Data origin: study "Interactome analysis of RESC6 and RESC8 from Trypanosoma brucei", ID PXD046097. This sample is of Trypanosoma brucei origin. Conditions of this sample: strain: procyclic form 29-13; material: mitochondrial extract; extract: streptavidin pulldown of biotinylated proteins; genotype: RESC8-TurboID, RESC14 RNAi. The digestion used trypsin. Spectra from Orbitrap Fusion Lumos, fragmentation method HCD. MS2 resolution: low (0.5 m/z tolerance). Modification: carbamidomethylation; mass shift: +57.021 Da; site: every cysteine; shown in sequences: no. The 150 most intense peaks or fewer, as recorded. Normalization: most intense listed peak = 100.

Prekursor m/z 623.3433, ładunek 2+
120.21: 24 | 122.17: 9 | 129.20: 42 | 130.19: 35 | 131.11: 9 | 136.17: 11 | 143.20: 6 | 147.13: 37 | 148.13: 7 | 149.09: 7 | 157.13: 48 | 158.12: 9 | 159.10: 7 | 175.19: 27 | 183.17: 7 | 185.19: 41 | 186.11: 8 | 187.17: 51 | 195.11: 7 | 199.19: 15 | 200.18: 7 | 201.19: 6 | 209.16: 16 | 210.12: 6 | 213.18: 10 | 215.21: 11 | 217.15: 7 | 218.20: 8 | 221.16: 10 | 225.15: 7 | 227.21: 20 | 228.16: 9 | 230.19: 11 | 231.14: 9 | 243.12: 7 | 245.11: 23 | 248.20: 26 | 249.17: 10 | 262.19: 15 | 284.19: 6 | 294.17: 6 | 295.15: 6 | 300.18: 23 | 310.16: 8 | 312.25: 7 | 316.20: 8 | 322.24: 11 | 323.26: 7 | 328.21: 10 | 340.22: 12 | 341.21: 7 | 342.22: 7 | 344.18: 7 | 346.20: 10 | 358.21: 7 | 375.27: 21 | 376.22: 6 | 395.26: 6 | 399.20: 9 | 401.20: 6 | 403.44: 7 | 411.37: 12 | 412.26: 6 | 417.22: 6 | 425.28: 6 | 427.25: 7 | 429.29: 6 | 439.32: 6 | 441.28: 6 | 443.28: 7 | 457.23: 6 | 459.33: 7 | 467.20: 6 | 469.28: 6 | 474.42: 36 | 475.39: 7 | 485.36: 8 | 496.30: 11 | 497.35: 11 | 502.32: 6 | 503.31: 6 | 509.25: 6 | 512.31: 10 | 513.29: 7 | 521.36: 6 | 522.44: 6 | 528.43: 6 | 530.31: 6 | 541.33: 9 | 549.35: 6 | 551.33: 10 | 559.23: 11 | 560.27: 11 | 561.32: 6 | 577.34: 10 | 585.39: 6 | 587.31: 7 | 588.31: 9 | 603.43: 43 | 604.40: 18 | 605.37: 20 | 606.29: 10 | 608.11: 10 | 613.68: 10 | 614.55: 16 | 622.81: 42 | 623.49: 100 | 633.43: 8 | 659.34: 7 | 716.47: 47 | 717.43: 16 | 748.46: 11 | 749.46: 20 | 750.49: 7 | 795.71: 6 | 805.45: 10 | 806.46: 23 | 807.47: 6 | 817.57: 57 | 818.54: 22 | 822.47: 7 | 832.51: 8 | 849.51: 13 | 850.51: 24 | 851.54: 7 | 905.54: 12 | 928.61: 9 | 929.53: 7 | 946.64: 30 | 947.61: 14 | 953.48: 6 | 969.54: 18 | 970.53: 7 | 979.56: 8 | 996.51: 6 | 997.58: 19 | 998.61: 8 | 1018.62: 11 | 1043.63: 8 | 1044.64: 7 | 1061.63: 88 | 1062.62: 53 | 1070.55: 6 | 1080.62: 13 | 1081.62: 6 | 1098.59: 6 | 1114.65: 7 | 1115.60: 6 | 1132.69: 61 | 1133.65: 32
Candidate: IADETLEVISR
P(correct): 0.99
PTMs: none | Theoretical neutral mass: 1244.6612 Da | Precursor mass error: +8.7 ppm | Intensity explained: 37% | Protein: Succinate dehydrogenase subunit (Tb08.26E13.310, Q57X18) | Location: 297-307 | Organism: Trypanosoma brucei | Measured neutral mass: 1244.672 Da
Labelled peaks: 157.13: a2 or y1-18, 175.19: y1, 185.19: b2, 262.19: y2, 300.18: b3, 375.27: y3, 376.22: y3 iso1, 401.20: a4, 429.29: b4, 474.42: y4, 475.39: y4 iso1, 502.32: a5, 512.31: b5-18, 530.31: b5, 585.39: y5-18, 603.43: y5, 604.40: y5 iso1, 614.55: parent-18^2, 716.47: y6, 717.43: y6 iso1, 817.57: y7, 818.54: y7 iso1, 928.61: y8-18, 946.64: y8, 947.61: y8 iso1, 1043.63: y9-18 or a10, 1061.63: y9, 1062.62: y9 iso1, 1114.65: y10-18, 1132.69: y10, 1133.65: y10 iso1